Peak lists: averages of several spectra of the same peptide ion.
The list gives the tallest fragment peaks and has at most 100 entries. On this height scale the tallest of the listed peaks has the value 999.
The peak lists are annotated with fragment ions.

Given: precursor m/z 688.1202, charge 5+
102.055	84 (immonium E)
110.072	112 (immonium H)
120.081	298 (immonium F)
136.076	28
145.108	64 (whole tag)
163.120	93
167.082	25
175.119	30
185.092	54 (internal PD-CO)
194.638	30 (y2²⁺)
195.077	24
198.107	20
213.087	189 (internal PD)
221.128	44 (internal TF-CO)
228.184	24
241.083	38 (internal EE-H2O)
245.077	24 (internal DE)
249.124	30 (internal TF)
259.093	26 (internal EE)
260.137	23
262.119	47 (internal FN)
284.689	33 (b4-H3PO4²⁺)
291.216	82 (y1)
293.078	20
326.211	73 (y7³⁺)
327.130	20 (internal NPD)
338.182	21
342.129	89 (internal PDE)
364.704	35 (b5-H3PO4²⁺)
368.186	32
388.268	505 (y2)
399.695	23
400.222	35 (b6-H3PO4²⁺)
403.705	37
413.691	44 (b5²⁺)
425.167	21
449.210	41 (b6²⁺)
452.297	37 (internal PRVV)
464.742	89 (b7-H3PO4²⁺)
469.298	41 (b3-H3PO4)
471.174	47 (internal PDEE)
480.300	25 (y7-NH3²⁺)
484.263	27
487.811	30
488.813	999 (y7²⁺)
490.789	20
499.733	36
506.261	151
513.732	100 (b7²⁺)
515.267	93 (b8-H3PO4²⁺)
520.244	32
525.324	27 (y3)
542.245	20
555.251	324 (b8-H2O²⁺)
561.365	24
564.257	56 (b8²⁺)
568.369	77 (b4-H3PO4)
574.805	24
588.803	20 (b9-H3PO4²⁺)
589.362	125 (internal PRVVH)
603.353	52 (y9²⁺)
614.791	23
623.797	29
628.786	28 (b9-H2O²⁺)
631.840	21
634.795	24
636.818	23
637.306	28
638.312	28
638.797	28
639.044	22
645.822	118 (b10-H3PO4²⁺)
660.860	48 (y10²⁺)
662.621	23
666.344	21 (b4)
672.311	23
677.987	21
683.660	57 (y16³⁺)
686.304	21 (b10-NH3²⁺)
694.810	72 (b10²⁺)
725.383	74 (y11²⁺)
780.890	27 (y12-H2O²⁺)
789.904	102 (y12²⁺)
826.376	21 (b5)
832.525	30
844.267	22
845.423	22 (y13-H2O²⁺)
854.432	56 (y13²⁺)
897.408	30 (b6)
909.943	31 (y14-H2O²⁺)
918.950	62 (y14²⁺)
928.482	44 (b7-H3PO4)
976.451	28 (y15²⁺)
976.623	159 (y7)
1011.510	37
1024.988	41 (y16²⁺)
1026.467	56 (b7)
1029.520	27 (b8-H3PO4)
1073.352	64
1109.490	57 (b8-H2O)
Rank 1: [+144.1021]-RVS[+79.9663]VC[+57.0215]AETFNPDEEEEDNDPRVVHPK[+144.1021] 99%
Modifications: an iTRAQ 4-plex tag on the N-terminus, phosphorylation on S3, carbamidomethylation on C5 and an iTRAQ 4-plex tag on K26 | Calculated mass: 3435.5646 Da | Cleavages seen: 17 of 25

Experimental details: Species: Mus musculus. Fragmentation = HCD.